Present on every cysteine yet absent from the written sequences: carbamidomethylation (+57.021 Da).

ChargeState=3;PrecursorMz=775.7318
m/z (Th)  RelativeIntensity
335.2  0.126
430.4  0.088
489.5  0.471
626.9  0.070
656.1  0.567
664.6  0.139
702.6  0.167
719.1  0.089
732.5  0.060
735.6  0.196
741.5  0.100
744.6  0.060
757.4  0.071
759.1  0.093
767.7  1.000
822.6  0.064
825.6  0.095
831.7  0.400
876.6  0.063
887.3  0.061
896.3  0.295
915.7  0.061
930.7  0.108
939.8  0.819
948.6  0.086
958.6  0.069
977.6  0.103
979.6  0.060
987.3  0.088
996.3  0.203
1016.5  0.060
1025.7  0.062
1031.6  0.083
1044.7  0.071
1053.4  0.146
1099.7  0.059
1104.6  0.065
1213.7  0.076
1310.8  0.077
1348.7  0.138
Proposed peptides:
1. GYNLSEKPSAVSDYRIDALAR, 0.90
Mods: none
Monoisotopic mass: 2324.1761 Da
Precursor error: -1.1 ppm
Matched intensity: 72%
Cleavages seen: 9 of 20
Observed mass: 2324.174 Da
Labelled peaks: b3 (335.2); y4 (430.4); y8(2+) (489.5); y18(3+) (664.6); y19(3+) (702.6); y13(2+) (719.1); y14(2+) (767.7); y15-H2O(2+) (822.6); b15-H2O(2+) (825.6); y15(2+) (831.7); y16-H2O(2+) (887.3); y16(2+) (896.3); y17-H2O(2+) (930.7); y17(2+) (939.8); b17(2+) (948.6); b9-H2O (958.6); y8 (977.6); y18-H2O(2+) (987.3); y18(2+) (996.3); b19-H2O(2+) (1031.6); y19(2+) (1053.4); b13 (1348.7)

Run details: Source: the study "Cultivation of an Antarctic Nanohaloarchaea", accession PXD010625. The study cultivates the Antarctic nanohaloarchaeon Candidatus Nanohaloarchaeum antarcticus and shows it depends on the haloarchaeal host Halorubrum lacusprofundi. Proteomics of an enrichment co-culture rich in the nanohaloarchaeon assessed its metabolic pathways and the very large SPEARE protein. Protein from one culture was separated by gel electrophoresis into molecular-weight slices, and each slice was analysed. Experimental condition: run type: fraction series; organism: Candidatus Nanohaloarchaeum antarcticus with Halorubrum lacusprofundi (enrichment co-culture); material: cells (whole cell protein extract); extract: SDS-PAGE gel slice, in-gel trypsin digest; fraction: gel slice below 52 kDa. Digestion protease: trypsin. For these measurements the instrument was Orbitrap Fusion Lumos. Expect fragment mass errors of up to 0.5 m/z.